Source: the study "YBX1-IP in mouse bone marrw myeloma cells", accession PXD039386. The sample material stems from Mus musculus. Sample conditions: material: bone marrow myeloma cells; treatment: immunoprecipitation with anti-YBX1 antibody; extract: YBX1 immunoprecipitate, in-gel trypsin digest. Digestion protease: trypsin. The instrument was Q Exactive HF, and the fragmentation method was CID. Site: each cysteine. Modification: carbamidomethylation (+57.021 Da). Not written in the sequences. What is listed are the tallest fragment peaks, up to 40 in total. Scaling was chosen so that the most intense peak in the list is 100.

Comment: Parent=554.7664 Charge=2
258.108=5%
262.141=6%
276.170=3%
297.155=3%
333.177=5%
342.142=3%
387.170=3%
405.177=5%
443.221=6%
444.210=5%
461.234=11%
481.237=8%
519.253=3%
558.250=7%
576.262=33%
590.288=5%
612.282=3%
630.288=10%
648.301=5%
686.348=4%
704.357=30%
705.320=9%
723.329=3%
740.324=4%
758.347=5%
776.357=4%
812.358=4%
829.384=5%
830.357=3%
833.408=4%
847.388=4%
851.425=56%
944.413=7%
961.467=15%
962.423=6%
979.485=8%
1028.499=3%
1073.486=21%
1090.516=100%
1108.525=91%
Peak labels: {"y2 +DK": 262.141, "y3 +A": 333.177, "y4 +Q": 461.234, "y5 +D": 576.262, "y6 +K": 704.357, "y7 +F": 851.425, "y8 +Q": 979.485, "b2 +EQ": 258.108, "b3 +F": 405.177, "b5 +KD": 648.301, "b6 +Q": 776.357, "b7 +A": 847.388, "b8 +D": 962.423, "y4-H2O": 443.221, "y4-NH3": 444.210, "y5-H2O": 558.250, "y6-H2O": 686.348, "y7-H2O": 833.408, "y8-H2O": 961.467, "y8-H2O++": 481.237, "b3-H2O": 387.170, "b5-H2O": 630.288, "b6-H2O": 758.347, "b7-H2O": 829.384, "b8-H2O": 944.413, "prec": 1108.525, "FK internal": 276.170, "QFKD internal": 519.253}
Leading candidate: EQFKDQADK - 0.99
PTMs: none
Monoisotopic mass: 1107.5197 Da
Precursor error: -1.3 ppm
Explained intensity: 69%
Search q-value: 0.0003
Protein: Myosin-9 (Myh9, Q8VDD5)
Position in protein: 1859-1867
Observed mass: 1107.518 Da
Stretches of unproven order: none